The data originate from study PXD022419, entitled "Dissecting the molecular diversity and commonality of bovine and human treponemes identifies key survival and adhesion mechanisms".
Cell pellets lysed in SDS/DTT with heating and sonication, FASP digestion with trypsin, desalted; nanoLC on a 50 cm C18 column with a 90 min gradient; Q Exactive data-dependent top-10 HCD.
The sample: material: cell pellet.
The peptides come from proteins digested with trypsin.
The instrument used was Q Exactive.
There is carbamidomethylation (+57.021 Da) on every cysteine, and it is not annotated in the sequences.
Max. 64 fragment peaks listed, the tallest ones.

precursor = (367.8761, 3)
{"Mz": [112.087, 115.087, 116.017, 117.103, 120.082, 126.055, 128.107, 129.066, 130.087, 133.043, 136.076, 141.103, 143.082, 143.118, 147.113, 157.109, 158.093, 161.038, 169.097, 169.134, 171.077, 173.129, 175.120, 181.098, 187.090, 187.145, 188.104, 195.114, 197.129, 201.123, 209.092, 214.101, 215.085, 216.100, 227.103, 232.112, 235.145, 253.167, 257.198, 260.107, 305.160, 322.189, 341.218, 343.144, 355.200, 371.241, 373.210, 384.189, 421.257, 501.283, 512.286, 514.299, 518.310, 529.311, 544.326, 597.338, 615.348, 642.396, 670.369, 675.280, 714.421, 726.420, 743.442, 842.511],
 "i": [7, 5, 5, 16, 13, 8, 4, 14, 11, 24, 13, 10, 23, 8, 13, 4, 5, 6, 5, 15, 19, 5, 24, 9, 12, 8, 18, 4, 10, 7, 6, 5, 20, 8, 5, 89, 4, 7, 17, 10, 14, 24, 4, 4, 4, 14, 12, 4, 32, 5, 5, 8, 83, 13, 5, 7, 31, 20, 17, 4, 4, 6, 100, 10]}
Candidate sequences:
1. VCVTIRPEK | confident
Molecular formula: C47H84N14O14S; Precursor mass error: +4.8 ppm; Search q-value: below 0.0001; Order not fixed by the main ion series: V1-C2, P7-E8
Peak annotations: y6+ at 743.442, a2+ at 232.112, imm(C(cam)) at 133.043, y5+ at 642.396, int(TIR) at 371.241, y1+ at 147.113, y4+ at 529.311, y3+ at 373.210, y1-NH3+ at 130.087, b2+ at 260.107, y7+ at 842.511, imm(R-NH3) at 112.087, y6-NH3+ at 726.420, y4-NH3+ at 512.286, y3-H2O+ at 355.200